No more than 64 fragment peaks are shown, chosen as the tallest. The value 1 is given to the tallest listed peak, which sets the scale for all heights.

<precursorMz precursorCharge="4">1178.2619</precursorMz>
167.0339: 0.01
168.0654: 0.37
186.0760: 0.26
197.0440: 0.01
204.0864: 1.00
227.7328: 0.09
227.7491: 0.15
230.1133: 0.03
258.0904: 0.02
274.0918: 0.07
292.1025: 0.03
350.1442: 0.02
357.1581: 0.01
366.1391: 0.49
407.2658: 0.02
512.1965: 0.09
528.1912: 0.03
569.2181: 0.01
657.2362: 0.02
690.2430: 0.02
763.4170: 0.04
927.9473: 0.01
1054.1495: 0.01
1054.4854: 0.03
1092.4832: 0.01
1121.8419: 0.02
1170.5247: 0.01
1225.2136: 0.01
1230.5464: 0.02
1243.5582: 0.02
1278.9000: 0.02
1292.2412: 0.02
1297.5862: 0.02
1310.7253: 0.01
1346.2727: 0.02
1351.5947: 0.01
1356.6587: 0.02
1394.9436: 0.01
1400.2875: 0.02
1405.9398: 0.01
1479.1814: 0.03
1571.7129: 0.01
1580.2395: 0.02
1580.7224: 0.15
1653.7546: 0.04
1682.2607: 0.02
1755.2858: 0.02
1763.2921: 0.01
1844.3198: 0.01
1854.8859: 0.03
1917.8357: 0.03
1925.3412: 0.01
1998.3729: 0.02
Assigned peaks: -
Call: unidentified
Neutral mass: 4709.018 Da

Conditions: Digested with trypsin. Spectra were acquired by HCD fragmentation.